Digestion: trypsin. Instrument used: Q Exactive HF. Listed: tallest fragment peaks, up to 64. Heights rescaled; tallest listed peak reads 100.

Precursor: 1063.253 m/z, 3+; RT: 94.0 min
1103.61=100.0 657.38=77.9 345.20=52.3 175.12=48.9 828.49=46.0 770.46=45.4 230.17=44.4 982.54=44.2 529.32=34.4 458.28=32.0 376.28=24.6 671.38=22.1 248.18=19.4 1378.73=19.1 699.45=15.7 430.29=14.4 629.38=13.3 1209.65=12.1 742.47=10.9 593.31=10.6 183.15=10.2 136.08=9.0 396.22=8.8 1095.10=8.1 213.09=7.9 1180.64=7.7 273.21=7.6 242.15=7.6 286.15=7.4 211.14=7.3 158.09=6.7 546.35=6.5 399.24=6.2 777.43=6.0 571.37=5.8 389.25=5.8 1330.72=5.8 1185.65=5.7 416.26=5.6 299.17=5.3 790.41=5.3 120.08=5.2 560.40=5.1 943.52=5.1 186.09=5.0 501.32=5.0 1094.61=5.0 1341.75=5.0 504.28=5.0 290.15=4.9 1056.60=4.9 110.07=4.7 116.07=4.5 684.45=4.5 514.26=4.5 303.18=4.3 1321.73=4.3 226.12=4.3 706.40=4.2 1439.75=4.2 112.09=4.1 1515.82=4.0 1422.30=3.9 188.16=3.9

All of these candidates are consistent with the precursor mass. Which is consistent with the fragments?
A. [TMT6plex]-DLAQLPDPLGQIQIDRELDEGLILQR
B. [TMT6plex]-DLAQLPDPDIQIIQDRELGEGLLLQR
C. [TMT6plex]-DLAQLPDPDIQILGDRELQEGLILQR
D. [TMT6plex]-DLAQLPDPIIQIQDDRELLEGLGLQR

Best fit: A

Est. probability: 0.99
Fragment matches: 112.09 is imm R-NH3 | 158.09 is y(1)-NH3+ | 175.12 is y(1)+ | 183.15 is internal-LP-CO | 186.09 is internal-GQ | 211.14 is internal-LP | 213.09 is internal-PD | 230.17 is intact tag | 242.15 is internal-QL | 286.15 is y(2)-NH3+ | 299.17 is internal-LGQ | 303.18 is y(2)+ | 345.20 is b(1)+ | 396.22 is internal-PLGQ | 399.24 is y(3)-NH3+ | 416.26 is y(3)+ | 430.29 is a(2)+ | 458.28 is b(2)+ | 501.32 is a(3)+ | 514.26 is internal-IDRE | 529.32 is b(3)+ | 629.38 is a(4)+ | 657.38 is b(4)+ | 671.38 is y(11)++ | 699.45 is y(6)+ | 742.47 is a(5)+ | 770.46 is b(5)+ | 828.49 is y(7)+ | 943.52 is y(8)+ | 982.54 is b(7)+ | 1056.60 is y(9)+ | 1094.61 is y(19)-H2O++ | 1095.10 is y(19)-NH3++ | 1103.61 is y(19)++ | 1180.64 is b(19)++ | 1185.65 is y(10)+ | 1209.65 is y(21)++ | 1341.75 is y(11)+ | 1439.75 is y(12)-NH3+